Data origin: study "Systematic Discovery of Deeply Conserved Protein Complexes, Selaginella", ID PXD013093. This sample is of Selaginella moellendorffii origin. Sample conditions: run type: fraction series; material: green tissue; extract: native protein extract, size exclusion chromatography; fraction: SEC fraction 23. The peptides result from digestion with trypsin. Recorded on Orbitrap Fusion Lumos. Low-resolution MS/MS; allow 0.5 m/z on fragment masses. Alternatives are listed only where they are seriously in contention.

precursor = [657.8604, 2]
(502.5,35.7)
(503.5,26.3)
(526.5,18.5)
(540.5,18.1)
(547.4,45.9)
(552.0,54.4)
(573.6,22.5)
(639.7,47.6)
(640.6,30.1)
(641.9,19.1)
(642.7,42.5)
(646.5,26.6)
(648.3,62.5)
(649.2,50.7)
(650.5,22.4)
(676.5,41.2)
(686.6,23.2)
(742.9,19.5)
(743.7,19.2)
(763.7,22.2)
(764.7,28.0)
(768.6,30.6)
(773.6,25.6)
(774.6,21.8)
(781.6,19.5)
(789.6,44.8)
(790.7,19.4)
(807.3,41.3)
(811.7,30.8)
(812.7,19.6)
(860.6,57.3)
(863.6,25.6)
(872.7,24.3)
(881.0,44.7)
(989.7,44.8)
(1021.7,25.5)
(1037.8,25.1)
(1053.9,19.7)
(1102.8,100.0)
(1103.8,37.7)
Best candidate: LVLEAIEGDLDK 0.99
PTMs: none | Elemental formula: C58H99N13O21 | Calculated monoisotopic mass: 1313.7078 Da | Precursor mass error: -1.2 ppm | Intensity explained: 42% | Bonds covered: 7 of 11 | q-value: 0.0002 | Protein match: Protein farnesyltransferase/geranylgeranyltransferase type-1 subunit alpha (SELMODRAFT_228081, D8RLV8) | Location: 86-97 | Species: Selaginella moellendorffii | Neutral mass: 1313.706 Da | Order not shown by the fragments: L1-V2, G8-L10, D11-K12
Interpreted peaks:
- b5, 526.5
- y5, 547.4
- y10++, 552.0
- b6, 639.7
- y6, 676.5
- b7, 768.6
- y7, 789.6
- y7 isotope, 790.7
- y8, 860.6
- y9, 989.7
- b10, 1053.9
- y10, 1102.8
- y10 isotope, 1103.8